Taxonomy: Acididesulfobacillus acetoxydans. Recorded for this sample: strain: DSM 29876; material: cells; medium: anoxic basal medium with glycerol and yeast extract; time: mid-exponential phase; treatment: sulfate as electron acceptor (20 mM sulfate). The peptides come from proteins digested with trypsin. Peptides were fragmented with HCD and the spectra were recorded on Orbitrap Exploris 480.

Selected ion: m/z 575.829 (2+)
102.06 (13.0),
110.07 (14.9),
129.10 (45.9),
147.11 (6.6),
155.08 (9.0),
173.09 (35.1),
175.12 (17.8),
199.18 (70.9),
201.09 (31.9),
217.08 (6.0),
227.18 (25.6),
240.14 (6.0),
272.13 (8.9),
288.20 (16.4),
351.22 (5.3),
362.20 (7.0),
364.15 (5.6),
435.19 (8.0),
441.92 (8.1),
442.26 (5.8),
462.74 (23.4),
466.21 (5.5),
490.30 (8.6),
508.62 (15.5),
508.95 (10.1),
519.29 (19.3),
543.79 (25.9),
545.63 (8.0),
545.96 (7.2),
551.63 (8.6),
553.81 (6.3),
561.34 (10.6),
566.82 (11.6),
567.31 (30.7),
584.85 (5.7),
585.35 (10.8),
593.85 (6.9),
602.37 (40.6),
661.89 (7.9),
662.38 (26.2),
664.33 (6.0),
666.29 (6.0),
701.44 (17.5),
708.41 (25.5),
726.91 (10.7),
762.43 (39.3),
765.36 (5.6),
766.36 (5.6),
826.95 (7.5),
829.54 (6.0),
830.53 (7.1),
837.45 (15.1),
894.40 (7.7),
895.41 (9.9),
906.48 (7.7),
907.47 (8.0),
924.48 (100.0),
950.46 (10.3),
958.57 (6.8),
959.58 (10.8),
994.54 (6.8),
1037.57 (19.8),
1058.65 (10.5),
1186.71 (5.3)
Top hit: ILSEFAKTNK (prob. 0.99)
Share of listed intensity explained: 45%; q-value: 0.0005; Source protein: Large ribosomal subunit protein uL10 (rplJ, A0A8S0WWA0); Species: Acididesulfobacillus acetoxydans; Neutral mass: 1149.643 Da; Order not fixed by the main ion series: T8-N9
Fragment annotation:
102.06 (13.0) (imm. E),
110.07 (14.9) (none),
129.10 (45.9) (y1-H2O),
147.11 (6.6) (y1),
155.08 (9.0) (none),
173.09 (35.1) (none),
175.12 (17.8) (none),
199.18 (70.9) (a2),
201.09 (31.9) (none),
217.08 (6.0) (none),
227.18 (25.6) (b2),
240.14 (6.0) (none),
272.13 (8.9) (none),
288.20 (16.4) (none),
351.22 (5.3) (none),
362.20 (7.0) (y3),
364.15 (5.6) (int(SEF)),
435.19 (8.0) (int(SEFA)),
441.92 (8.1) (none),
442.26 (5.8) (none),
462.74 (23.4) (y8++),
466.21 (5.5) (none),
490.30 (8.6) (y4),
508.62 (15.5) (none),
508.95 (10.1) (none),
519.29 (19.3) (y9++),
543.79 (25.9) (none),
545.63 (8.0) (none),
545.96 (7.2) (none),
551.63 (8.6) (none),
553.81 (6.3) (none),
561.34 (10.6) (y5),
566.82 (11.6) (precursor-H2O++),
567.31 (30.7) (precursor-NH3++),
584.85 (5.7) (none),
585.35 (10.8) (none),
593.85 (6.9) (none),
602.37 (40.6) (none),
661.89 (7.9) (none),
662.38 (26.2) (none),
664.33 (6.0) (none),
666.29 (6.0) (none),
701.44 (17.5) (none),
708.41 (25.5) (y6),
726.91 (10.7) (none),
762.43 (39.3) (none),
765.36 (5.6) (none),
766.36 (5.6) (none),
826.95 (7.5) (none),
829.54 (6.0) (none),
830.53 (7.1) (none),
837.45 (15.1) (y7),
894.40 (7.7) (none),
895.41 (9.9) (none),
906.48 (7.7) (none),
907.47 (8.0) (none),
924.48 (100.0) (y8),
950.46 (10.3) (none),
958.57 (6.8) (none),
959.58 (10.8) (none),
994.54 (6.8) (none),
1037.57 (19.8) (y9),
1058.65 (10.5) (none),
1186.71 (5.3) (none)
Probably co-isolated: AEAEHQVEKVGKELR/3 at m/z 574.98, with 175.12 is y1, 201.09 is b2, 272.13 is b3, 288.20 is y2, 602.37 is y5, 666.29 is b6, 701.44 is y6, 894.40 is b8, 958.57 is y8